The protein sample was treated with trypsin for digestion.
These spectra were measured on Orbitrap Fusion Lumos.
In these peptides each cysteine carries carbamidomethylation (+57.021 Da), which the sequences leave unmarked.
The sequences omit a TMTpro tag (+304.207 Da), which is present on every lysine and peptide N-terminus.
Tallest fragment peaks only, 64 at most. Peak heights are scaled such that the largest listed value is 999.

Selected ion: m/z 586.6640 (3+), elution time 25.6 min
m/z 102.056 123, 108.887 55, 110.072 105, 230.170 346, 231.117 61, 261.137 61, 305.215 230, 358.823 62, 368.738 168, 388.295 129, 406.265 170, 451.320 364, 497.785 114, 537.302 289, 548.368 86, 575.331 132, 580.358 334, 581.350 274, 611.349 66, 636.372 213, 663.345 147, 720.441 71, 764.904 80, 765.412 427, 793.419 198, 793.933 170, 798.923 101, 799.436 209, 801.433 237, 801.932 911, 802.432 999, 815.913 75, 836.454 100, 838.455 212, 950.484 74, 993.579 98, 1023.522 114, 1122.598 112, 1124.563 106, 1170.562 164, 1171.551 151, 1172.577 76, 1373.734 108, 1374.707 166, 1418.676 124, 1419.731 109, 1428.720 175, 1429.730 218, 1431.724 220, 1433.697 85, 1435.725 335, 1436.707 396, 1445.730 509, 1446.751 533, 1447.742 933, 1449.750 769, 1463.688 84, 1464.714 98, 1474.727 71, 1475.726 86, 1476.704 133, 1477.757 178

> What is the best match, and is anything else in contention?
{"TMVEAADREK": "confident"}

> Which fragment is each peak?
y(1) (451.32) | y(2) (580.36) | y(3)++ (368.74) | y(6) (993.58) | y(7) (1122.60) | y(8)++ (611.35) | b(1) (406.27) | b(2) (537.30) | b(3) (636.37) | b(4) (765.41) | b(5) (836.45) | immonium E (102.06) | cleaved tag (305.22)

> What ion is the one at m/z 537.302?
m/z 537.302: b(2), the first 2 residues (TM), charge 1+.

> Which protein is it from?
CAP-Gly domain-containing linker protein 1 (Clip1, Q922J3), residues 414 to 423.